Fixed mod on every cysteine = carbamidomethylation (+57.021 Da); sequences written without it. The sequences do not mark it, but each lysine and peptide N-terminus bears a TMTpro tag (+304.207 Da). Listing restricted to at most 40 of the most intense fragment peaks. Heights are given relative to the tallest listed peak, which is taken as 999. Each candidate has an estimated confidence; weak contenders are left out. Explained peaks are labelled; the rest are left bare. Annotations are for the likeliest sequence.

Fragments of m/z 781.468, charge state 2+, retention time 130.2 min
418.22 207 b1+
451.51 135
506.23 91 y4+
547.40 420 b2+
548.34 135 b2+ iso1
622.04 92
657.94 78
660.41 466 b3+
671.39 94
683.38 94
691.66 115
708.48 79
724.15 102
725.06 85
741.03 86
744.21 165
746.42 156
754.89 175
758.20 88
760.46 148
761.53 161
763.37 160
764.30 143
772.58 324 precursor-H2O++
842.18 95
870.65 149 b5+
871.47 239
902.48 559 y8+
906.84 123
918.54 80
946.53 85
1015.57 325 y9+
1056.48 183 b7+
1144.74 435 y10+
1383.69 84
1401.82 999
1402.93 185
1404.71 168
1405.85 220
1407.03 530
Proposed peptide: IEIPLGELFAR
Chance of being right: 99%
PTMs: only the fixed ones
Chemical formula: C67[13C]7H121N15[15N]2O19
Explained intensity: 40%
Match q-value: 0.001
Taxon: Mus musculus
Measured neutral mass: 1560.921 Da
Peptide ends: one end was not made by the enzyme
Residues the ladder does not order: P4-L5, G6-E7, L8-R11

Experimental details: The sample is from Mus musculus. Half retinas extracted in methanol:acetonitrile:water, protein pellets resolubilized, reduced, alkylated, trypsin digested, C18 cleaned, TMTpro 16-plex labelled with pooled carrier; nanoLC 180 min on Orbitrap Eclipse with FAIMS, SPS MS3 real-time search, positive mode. Recorded for this sample: material: retina; mixed conditions: nine mouse strains at 4, 12 and 18 months, both sexes, plus pooled carrier channel. Protein cleavage by trypsin. The mass spectrometer used was Orbitrap Eclipse, with CID as the fragmentation method. Expect fragment mass errors of up to 0.5 m/z.